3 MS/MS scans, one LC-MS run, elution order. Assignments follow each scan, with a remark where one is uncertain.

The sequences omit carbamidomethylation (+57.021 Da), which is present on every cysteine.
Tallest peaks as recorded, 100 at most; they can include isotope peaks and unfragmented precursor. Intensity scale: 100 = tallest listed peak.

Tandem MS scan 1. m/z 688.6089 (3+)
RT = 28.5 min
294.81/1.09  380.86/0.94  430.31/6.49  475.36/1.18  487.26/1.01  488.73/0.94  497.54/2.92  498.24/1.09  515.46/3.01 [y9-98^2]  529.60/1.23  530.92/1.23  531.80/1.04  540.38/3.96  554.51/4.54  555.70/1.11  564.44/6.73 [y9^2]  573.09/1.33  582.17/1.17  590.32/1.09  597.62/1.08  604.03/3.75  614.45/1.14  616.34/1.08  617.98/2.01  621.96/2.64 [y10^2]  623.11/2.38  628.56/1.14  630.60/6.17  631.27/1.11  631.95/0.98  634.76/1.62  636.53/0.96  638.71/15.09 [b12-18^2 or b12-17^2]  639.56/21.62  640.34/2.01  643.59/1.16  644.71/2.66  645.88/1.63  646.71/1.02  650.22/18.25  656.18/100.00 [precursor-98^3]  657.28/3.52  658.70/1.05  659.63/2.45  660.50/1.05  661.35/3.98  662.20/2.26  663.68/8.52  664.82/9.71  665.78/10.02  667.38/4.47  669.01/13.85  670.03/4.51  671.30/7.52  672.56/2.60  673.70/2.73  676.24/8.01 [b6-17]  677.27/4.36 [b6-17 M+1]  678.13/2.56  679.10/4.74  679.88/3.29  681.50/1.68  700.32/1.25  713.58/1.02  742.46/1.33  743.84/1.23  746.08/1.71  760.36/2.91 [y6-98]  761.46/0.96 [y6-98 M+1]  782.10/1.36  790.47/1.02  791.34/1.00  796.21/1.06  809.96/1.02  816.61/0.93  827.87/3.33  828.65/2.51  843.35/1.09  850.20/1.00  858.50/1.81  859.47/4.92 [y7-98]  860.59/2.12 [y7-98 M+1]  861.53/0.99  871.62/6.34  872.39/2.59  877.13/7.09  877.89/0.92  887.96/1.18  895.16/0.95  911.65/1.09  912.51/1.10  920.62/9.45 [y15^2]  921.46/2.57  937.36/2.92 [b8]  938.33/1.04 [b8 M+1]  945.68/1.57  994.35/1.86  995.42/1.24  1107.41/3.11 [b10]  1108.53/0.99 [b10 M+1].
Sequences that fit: {"SHSHEDEDGIVSS(+79.97)EYHR": "50%", "SHSHEDEDGIVS(+79.97)SEYHR": "45%"}
Source protein: Histidine rich calcium binding protein (Hrc, G5E8J6)
Location: 139-155
Taxon: Mus musculus
Precursor neutral mass: 2062.805 Da

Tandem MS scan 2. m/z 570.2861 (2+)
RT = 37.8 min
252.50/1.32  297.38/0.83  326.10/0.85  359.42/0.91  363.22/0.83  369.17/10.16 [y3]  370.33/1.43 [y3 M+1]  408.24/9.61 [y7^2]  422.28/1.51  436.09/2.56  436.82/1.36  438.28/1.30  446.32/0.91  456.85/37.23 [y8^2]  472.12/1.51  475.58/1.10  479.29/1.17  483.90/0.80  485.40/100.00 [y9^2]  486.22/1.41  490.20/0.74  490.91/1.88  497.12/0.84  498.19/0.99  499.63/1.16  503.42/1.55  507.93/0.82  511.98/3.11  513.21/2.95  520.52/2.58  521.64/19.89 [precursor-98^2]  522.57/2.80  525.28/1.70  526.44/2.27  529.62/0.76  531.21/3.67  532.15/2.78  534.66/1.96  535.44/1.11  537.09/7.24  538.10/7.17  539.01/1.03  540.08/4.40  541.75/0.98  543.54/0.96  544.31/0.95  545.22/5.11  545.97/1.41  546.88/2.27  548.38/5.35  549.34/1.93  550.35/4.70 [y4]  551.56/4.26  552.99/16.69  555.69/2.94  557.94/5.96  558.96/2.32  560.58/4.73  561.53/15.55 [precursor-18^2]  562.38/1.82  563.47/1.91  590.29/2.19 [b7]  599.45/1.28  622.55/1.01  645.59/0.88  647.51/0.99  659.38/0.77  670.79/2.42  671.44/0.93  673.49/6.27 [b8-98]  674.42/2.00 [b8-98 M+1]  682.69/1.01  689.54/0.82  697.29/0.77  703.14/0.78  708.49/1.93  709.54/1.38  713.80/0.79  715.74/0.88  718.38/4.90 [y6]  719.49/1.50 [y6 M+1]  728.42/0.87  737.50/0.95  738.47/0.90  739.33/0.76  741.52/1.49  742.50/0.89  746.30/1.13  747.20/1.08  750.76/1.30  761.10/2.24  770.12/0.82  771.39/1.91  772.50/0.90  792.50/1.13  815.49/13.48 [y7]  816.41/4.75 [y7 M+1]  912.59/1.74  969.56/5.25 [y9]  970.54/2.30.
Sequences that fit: {"AVGPPPAT(+79.97)PPR": "99%"}
Modifications: phosphorylation on T8
Precursor mass error: +3.5 ppm
Source protein: Striated muscle-specific serine/threonine-protein kinase (Speg, Q62407)
Location: 2840-2850
Taxon: Mus musculus
Precursor neutral mass: 1138.558 Da
Order not fixed by the main ion series: A1-V2, P6-A7, P9-R11

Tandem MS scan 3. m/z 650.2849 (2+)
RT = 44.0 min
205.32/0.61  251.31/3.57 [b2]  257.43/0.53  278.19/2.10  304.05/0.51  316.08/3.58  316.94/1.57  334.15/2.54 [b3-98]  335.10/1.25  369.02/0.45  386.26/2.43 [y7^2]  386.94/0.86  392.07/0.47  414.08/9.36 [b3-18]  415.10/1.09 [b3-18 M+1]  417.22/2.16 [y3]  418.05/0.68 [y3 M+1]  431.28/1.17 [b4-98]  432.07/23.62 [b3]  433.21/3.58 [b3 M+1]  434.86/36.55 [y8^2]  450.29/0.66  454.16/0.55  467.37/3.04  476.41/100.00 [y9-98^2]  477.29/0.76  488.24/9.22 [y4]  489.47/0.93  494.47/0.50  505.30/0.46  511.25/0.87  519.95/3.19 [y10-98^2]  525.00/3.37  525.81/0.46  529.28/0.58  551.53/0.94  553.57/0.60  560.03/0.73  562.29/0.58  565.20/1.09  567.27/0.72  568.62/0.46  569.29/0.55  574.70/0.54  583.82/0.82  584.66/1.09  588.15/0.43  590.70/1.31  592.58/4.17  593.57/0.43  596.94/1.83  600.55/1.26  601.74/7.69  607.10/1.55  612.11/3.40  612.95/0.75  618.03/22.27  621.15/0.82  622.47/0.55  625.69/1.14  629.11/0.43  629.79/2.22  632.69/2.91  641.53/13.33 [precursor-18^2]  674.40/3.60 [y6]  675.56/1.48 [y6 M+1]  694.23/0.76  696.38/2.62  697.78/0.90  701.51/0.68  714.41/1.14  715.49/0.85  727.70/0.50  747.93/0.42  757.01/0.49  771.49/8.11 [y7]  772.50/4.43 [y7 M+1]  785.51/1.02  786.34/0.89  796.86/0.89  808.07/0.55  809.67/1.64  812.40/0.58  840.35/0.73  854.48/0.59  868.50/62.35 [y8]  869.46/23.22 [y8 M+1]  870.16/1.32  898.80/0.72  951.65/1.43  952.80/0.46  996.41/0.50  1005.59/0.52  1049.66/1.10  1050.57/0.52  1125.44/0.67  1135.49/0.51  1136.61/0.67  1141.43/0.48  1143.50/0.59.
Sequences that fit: {"YST(+79.97)PPGEALER": "98%"}
Modifications: phosphorylation on T3
Precursor mass error: +0.7 ppm
Precursor neutral mass: 1298.555 Da
Order not fixed by the main ion series: Y1-S2, G6-E7, L9-R11

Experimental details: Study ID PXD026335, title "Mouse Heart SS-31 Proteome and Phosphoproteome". Source organism: Mus musculus. The sample: material: heart; extract: phosphopeptide enrichment (Fe-IMAC); method: LTQ Orbitrap Velos, CID ion trap MS/MS. Enzyme used for proteolysis: trypsin. The data were collected using CID fragmentation. MS2 resolution: low (0.5 m/z tolerance).